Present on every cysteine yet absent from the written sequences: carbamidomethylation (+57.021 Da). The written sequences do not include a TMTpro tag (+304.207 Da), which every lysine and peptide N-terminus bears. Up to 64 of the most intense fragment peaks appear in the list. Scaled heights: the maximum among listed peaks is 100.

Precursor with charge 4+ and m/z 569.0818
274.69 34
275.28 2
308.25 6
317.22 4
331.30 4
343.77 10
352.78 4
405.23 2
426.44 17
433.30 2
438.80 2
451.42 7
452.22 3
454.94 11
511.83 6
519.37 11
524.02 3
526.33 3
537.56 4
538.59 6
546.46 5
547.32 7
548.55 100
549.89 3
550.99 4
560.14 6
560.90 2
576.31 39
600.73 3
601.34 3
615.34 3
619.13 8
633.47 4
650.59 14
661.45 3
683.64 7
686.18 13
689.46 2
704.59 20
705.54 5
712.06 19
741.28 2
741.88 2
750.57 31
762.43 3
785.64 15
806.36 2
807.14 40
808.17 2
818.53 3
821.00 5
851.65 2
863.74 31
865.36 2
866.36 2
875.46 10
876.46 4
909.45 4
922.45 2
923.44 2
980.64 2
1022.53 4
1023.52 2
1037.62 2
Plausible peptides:
1. QLSAFGEYVAEILPK (almost certain)
Modified residues: only the fixed ones; Molecular formula: C94[13C]14H171N19[15N]4O29; Calculated monoisotopic mass: 2272.2964 Da; Precursor error: +0.7 ppm; Bonds covered: 14 of 14; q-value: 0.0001; Protein match: NADH dehydrogenase [ubiquinone] iron-sulfur protein 3, mitochondrial (Ndufs3, Q9DCT2); Taxon: Mus musculus; Measured neutral mass: 2272.298 Da
Peaks accounted for:
274.69 34 y2^2
275.28 2 ?
308.25 6 ?
317.22 4 ?
331.30 4 ?
343.77 10 ?
352.78 4 ?
405.23 2 ?
426.44 17 b5^2
433.30 2 b1
438.80 2 ?
451.42 7 y1
452.22 3 ?
454.94 11 b6^2
511.83 6 ?
519.37 11 b7^2
524.02 3 ?
526.33 3 ?
537.56 4 y7^2
538.59 6 ?
546.46 5 b2
547.32 7 ?
548.55 100 y2
549.89 3 ?
550.99 4 ?
560.14 6 ?
560.90 2 ?
576.31 39 ?
600.73 3 ?
601.34 3 ?
615.34 3 ?
619.13 8 y8^2
633.47 4 b3
650.59 14 b9^2
661.45 3 y3
683.64 7 y9^2
686.18 13 b10^2
689.46 2 ?
704.59 20 b4
705.54 5 b4 isotope
712.06 19 y10^2
741.28 2 ?
741.88 2 ?
750.57 31 b11^2
762.43 3 ?
785.64 15 y11^2
806.36 2 ?
807.14 40 b12^2
808.17 2 ?
818.53 3 ?
821.00 5 ?
851.65 2 b5
863.74 31 b13^2
865.36 2 ?
866.36 2 ?
875.46 10 ?
876.46 4 ?
909.45 4 ?
922.45 2 ?
923.44 2 ?
980.64 2 ?
1022.53 4 ?
1023.52 2 ?
1037.62 2 b7

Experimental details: Origin (species): Mus musculus. Sample details: material: retina; mixed conditions: nine mouse strains at 4, 12 and 18 months, both sexes, plus pooled carrier channel. Proteolytic enzyme: trypsin. Peptides were fragmented with CID and the spectra were recorded on Orbitrap Eclipse. Fragment masses are of low resolution, good to about 0.5 m/z.